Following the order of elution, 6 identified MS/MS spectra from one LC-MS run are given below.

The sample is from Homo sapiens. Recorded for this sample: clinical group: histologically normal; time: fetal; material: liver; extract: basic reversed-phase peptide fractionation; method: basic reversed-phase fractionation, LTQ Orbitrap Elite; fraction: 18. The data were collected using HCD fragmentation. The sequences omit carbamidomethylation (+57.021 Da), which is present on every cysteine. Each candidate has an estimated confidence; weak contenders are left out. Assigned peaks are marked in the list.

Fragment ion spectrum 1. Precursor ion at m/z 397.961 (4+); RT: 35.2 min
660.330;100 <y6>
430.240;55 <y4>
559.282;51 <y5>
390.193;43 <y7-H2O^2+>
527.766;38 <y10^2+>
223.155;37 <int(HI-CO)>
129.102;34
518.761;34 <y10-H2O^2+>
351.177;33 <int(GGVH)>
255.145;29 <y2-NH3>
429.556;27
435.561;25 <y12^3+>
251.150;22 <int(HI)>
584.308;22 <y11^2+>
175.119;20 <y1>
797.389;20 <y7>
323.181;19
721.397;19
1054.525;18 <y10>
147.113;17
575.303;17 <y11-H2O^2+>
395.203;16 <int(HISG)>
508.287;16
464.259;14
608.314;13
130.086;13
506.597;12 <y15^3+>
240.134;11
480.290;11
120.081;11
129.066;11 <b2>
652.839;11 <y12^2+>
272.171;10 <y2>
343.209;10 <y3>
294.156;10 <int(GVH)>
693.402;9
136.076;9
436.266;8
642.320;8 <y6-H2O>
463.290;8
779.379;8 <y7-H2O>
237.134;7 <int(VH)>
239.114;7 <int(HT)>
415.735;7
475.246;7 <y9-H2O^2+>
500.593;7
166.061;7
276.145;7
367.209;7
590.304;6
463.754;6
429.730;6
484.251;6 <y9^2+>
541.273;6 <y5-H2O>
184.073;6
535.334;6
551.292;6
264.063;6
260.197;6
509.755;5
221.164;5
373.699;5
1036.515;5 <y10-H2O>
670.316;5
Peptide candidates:
1. AGGVHISGLHTESAPR (99%)
Modified residues: none | Chemical formula: C67H109N23O22 | Bond coverage: 13 of 15 | Measured neutral mass: 1587.815 Da

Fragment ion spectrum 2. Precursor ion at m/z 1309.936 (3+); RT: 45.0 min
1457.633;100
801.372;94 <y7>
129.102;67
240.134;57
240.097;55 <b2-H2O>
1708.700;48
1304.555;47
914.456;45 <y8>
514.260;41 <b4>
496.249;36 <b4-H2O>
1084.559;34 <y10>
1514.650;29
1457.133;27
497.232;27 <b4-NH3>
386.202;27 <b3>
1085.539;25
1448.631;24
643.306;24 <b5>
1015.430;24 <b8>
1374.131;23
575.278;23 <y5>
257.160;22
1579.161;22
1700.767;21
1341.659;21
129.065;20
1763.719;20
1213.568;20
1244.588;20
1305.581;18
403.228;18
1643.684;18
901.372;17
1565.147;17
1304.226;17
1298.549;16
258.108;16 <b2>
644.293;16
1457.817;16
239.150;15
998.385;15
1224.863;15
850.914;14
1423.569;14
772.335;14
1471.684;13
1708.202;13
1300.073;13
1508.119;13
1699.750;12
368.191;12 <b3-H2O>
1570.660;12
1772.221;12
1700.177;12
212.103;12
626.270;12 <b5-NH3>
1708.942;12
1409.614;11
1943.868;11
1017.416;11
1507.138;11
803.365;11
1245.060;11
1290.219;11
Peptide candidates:
1. [Acetyl]-SQKQEEENPAEETGEEKQDTQEKEGILPERAEEA (90%)
Modified residues: acetylation on the N-terminus | Chemical formula: C160H255N45O70 | Bond coverage: 9 of 33 | Measured neutral mass: 3926.786 Da

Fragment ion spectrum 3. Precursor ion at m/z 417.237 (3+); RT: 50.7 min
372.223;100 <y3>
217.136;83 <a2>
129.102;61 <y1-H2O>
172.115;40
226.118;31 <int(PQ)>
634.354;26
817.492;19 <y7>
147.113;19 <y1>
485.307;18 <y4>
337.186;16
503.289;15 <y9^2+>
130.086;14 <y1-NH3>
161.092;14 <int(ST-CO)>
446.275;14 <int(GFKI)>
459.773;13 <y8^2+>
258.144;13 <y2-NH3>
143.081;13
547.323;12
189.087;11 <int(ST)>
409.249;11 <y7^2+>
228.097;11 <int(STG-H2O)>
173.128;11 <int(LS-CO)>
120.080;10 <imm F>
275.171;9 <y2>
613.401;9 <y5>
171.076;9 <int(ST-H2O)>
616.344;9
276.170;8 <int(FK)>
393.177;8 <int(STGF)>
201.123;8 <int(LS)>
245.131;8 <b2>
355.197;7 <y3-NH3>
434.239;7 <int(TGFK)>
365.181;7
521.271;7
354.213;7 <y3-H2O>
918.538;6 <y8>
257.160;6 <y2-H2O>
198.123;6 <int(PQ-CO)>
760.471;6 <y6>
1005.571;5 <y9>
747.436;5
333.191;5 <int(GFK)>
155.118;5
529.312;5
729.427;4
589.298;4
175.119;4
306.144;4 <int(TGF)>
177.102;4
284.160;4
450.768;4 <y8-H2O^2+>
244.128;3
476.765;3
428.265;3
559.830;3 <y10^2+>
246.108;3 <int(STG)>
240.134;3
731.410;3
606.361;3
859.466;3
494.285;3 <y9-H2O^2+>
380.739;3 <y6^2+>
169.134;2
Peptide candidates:
1. MLSTGFKIPQK (99%)
Modified residues: none | Chemical formula: C57H96N14O15S | Bond coverage: 10 of 10 | Measured neutral mass: 1248.689 Da

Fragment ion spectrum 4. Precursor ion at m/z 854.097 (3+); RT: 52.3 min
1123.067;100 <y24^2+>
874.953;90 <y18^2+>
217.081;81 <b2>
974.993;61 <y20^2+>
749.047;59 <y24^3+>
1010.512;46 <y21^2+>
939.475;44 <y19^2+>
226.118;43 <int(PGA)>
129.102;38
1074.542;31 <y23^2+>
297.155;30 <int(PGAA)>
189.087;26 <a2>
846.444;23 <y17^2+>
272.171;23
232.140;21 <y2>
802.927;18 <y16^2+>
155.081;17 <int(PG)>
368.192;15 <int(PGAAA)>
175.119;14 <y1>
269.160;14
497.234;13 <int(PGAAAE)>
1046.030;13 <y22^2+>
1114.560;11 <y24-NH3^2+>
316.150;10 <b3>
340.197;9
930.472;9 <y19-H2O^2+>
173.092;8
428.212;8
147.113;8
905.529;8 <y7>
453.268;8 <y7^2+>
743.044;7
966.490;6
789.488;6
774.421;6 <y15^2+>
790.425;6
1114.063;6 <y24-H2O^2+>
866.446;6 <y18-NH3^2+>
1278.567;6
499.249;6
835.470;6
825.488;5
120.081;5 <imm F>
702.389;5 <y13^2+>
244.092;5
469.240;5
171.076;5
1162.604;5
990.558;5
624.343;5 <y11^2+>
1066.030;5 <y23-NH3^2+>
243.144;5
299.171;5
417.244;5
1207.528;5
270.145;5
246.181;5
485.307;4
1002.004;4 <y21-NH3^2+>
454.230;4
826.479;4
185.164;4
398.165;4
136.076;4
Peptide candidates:
1. SEVPGAAAEGSGGSGVGIGDRFKIEGR (99%)
Modified residues: none | Chemical formula: C107H174N34O39 | Bond coverage: 16 of 26 | Measured neutral mass: 2559.269 Da

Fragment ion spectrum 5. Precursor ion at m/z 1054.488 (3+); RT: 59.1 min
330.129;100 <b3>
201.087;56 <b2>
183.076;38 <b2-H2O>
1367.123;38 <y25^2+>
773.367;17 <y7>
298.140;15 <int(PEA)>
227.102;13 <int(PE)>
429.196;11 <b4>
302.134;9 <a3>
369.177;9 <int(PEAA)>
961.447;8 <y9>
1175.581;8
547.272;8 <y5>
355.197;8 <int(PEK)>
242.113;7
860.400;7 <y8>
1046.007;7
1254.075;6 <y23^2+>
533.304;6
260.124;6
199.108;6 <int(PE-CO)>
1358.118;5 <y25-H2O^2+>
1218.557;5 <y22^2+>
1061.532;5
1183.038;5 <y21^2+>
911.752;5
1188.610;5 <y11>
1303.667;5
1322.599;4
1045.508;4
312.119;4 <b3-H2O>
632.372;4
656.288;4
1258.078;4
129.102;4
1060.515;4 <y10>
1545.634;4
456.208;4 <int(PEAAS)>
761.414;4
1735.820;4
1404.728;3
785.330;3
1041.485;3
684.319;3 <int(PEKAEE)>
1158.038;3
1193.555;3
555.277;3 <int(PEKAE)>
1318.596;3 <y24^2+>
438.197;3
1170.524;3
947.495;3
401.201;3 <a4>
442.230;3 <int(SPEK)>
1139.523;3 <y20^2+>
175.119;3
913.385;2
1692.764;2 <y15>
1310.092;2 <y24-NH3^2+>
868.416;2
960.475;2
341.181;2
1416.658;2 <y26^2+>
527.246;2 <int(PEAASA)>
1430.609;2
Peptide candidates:
1. [Acetyl]-SAEVPEAASAEEQKEMEDKVTSPEKAEEA (99%)
Modified residues: acetylation on the N-terminus | Chemical formula: C130H209N33O56S | Bond coverage: 15 of 28 | Measured neutral mass: 3160.442 Da
Further peaks fit a co-eluting peptide: TSALSDETKNNWEVSALSR, 2+, precursor 1054.51. Ions: y1 175.119, b3 260.124, y5 533.304, y6 632.372, y7 761.414, y8 947.495, y9 1061.532, y10 1175.581, y11 1303.667, y12 1404.728, y15 1735.820

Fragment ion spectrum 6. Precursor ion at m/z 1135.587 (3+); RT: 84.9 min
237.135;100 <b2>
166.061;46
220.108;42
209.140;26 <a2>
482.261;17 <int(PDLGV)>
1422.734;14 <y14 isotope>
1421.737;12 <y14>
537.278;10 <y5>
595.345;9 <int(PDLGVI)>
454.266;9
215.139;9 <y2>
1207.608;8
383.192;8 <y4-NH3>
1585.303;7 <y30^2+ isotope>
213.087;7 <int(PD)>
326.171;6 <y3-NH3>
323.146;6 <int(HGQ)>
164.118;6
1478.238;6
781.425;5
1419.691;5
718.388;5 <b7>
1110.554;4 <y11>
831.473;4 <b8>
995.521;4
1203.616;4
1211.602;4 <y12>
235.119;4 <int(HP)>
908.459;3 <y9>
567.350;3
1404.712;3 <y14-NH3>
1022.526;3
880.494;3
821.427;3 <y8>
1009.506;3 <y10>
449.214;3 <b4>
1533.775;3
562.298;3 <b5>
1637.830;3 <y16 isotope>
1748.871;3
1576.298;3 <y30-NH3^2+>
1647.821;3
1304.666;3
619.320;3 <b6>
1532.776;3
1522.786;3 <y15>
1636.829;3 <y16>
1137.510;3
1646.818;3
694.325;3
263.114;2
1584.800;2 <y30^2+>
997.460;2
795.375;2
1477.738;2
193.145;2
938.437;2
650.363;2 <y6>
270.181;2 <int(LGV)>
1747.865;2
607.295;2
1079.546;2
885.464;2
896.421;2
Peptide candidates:
1. VHPDLGVIWVDAHTDINTPLTTTSGNLHGQPV (99%)
Modified residues: none | Chemical formula: C151H234N42O48 | Bond coverage: 17 of 31 | Measured neutral mass: 3403.739 Da